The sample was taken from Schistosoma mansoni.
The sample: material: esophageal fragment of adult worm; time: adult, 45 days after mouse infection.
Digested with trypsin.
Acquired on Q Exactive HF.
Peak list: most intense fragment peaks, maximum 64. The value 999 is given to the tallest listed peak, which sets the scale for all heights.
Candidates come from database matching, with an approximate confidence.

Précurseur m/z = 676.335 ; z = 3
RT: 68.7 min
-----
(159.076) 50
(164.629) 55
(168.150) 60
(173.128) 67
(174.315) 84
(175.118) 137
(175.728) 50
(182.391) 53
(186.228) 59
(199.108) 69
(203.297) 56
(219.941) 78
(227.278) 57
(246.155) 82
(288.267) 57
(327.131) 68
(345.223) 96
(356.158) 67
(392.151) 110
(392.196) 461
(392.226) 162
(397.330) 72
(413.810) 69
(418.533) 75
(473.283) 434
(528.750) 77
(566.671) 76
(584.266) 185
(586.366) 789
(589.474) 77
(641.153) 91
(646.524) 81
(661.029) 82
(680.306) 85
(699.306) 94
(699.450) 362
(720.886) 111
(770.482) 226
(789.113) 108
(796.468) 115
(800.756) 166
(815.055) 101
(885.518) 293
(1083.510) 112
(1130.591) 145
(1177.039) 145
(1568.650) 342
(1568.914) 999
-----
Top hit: PSGNLDSPEGGMDALLQVAR
Confidence in the match: 99%
Modified residues: none
Monoisotopic mass: 2025.9790 Da
Cleavages seen: 11 of 19
Measured neutral mass: 2025.983 Da
Fragment annotation:
y1	175.118
y2	246.155
y3	345.223
b4	356.158
y4	473.283
b6	584.266
y5	586.366
y6	699.450
y7	770.482
y8	885.518
y11	1130.591